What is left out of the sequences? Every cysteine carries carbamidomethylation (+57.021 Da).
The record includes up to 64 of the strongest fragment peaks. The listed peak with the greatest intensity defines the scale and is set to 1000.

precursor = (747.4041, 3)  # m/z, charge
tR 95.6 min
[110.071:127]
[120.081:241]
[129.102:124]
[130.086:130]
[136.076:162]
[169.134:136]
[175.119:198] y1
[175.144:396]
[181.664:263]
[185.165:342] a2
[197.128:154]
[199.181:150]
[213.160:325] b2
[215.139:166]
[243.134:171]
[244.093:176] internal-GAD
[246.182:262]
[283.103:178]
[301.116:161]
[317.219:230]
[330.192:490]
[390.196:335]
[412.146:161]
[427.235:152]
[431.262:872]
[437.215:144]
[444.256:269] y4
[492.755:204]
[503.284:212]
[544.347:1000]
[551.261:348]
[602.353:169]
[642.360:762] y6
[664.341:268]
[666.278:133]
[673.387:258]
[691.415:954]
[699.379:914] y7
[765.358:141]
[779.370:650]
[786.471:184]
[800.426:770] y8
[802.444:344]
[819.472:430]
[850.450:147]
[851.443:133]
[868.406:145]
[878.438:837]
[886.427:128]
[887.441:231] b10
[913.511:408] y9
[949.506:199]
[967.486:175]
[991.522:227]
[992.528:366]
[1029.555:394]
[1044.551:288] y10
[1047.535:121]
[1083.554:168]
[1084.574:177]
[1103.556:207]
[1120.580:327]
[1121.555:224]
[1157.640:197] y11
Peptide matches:
#1 IVATATSGADPVIMLTGPTPATR, probability 90%
Modified residues: none; Molecular formula: C97H166N26O32S; Mass error: +1.0 ppm; Bond coverage: 10 of 22; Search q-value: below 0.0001; Protein: Putative acyltransferase Rv0859 (fadA, O53871); Location: 286-308; Protein's organism: Mycobacterium tuberculosis

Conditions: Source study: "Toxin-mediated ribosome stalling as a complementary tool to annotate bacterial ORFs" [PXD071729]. Sample organism: Mycobacterium tuberculosis H37Rv. Digestion enzyme: trypsin. Instrument for these spectra: Orbitrap Eclipse.